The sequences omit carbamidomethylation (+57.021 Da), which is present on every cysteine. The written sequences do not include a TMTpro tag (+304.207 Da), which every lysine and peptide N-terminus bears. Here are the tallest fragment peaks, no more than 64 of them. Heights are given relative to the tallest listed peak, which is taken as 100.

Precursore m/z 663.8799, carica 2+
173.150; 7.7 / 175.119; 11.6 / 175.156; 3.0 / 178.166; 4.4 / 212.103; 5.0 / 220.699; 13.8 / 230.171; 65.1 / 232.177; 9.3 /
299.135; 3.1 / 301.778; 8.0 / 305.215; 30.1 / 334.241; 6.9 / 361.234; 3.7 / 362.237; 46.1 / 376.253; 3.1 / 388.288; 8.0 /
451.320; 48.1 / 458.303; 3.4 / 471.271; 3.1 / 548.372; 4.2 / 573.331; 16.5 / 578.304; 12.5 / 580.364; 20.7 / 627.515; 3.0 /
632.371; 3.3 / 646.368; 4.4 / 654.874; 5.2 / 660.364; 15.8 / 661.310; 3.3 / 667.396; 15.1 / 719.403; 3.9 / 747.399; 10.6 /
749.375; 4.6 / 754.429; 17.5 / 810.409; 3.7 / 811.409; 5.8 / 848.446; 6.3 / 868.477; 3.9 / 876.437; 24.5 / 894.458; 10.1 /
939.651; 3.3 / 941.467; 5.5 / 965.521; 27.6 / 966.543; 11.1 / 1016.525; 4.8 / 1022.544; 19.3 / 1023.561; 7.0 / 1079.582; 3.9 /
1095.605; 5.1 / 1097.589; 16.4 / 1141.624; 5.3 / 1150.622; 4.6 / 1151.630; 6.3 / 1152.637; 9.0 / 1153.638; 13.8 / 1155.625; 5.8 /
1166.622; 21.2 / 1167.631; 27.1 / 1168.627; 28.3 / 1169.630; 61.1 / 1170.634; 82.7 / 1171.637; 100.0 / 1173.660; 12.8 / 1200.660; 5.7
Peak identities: 451.320: y1 | 580.364: y2 | 667.396: y3 | 754.429: y4 | 868.477: y5 | 965.521: y6 | 362.237: b1 | 573.331: b3 | 660.364: b4 | 747.399: b5 | 876.437: b6 | 334.241: a1 | 632.371: a4 | 719.403: a5 | 848.446: a6 | 654.874: parent-H2O 2+ | 299.135: internal PNS | 305.215: tag ion
Shortlist:
1) GPNSSEK - high, 99%
Modifications: only the fixed ones | Formula: C44[13C]14H97N11[15N]4O19 | Explained intensity: 32% | Bonds covered: 6 of 6 | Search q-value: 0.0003 | Source protein: Small ribosomal subunit protein eS30z/eS30y/eS30x (RPS30A, P49689) | Position in protein: 56-62 | Taxon: Arabidopsis thaliana | Neutral mass: 1325.745 Da

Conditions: Species sampled: Arabidopsis thaliana. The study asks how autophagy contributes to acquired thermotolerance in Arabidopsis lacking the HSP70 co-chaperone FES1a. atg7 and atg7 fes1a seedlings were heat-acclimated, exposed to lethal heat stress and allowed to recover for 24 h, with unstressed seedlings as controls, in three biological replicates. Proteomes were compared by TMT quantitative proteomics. The sample: material: seedlings; medium: MS solid medium. The proteins were cleaved with trypsin. Fragment spectra were generated by HCD and measured on Q Exactive HF.